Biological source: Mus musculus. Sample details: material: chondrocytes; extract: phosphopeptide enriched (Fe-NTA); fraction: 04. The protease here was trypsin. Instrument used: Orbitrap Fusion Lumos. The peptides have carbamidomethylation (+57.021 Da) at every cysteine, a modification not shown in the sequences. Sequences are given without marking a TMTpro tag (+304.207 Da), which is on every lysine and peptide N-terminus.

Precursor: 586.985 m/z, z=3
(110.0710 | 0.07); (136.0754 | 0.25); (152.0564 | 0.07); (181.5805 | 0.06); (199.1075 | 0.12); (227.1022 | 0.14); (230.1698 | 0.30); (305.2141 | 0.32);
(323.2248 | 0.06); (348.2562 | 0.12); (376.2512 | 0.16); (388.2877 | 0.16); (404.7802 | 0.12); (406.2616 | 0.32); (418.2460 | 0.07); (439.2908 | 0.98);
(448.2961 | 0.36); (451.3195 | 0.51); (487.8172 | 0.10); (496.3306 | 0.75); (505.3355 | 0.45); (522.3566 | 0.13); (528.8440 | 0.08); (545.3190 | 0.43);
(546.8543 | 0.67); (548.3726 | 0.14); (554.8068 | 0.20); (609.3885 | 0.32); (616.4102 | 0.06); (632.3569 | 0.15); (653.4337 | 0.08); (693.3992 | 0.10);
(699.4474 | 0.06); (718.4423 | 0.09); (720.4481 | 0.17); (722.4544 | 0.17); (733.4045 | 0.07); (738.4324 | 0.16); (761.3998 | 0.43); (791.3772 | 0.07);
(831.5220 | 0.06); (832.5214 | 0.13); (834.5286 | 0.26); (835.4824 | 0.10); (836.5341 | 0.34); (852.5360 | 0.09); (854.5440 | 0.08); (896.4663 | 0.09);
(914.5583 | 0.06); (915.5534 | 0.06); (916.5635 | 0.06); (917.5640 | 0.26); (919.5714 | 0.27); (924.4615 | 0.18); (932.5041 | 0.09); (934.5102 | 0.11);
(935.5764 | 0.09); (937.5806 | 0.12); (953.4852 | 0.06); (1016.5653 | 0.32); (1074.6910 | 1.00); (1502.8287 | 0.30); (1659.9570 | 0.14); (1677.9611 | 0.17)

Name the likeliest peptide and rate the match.
TPEEYPESAK
Certainty: confident

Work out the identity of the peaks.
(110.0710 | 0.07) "n/a"; (136.0754 | 0.25) "imm(Y)"; (152.0564 | 0.07) "n/a"; (181.5805 | 0.06) "n/a"; (199.1075 | 0.12) "n/a"; (227.1022 | 0.14) "n/a"; (230.1698 | 0.30) "n/a"; (305.2141 | 0.32) "cleaved tag";
(323.2248 | 0.06) "n/a"; (348.2562 | 0.12) "n/a"; (376.2512 | 0.16) "n/a"; (388.2877 | 0.16) "n/a"; (404.7802 | 0.12) "n/a"; (406.2616 | 0.32) "b1"; (418.2460 | 0.07) "y5²⁺"; (439.2908 | 0.98) "n/a";
(448.2961 | 0.36) "n/a"; (451.3195 | 0.51) "y1"; (487.8172 | 0.10) "n/a"; (496.3306 | 0.75) "n/a"; (505.3355 | 0.45) "y2-NH3"; (522.3566 | 0.13) "y2"; (528.8440 | 0.08) "n/a"; (545.3190 | 0.43) "n/a";
(546.8543 | 0.67) "n/a"; (548.3726 | 0.14) "n/a"; (554.8068 | 0.20) "n/a"; (609.3885 | 0.32) "y3"; (616.4102 | 0.06) "n/a"; (632.3569 | 0.15) "b3"; (653.4337 | 0.08) "n/a"; (693.3992 | 0.10) "n/a";
(699.4474 | 0.06) "n/a"; (718.4423 | 0.09) "n/a"; (720.4481 | 0.17) "n/a"; (722.4544 | 0.17) "n/a"; (733.4045 | 0.07) "a4"; (738.4324 | 0.16) "y4"; (761.3998 | 0.43) "b4"; (791.3772 | 0.07) "n/a";
(831.5220 | 0.06) "n/a"; (832.5214 | 0.13) "n/a"; (834.5286 | 0.26) "n/a"; (835.4824 | 0.10) "y5"; (836.5341 | 0.34) "n/a"; (852.5360 | 0.09) "n/a"; (854.5440 | 0.08) "n/a"; (896.4663 | 0.09) "a5";
(914.5583 | 0.06) "n/a"; (915.5534 | 0.06) "n/a"; (916.5635 | 0.06) "n/a"; (917.5640 | 0.26) "n/a"; (919.5714 | 0.27) "n/a"; (924.4615 | 0.18) "b5"; (932.5041 | 0.09) "n/a"; (934.5102 | 0.11) "n/a";
(935.5764 | 0.09) "n/a"; (937.5806 | 0.12) "n/a"; (953.4852 | 0.06) "n/a"; (1016.5653 | 0.32) "n/a"; (1074.6910 | 1.00) "n/a"; (1502.8287 | 0.30) "n/a"; (1659.9570 | 0.14) "n/a"; (1677.9611 | 0.17) "n/a"

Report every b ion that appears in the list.
b1, b3, b4 and b5.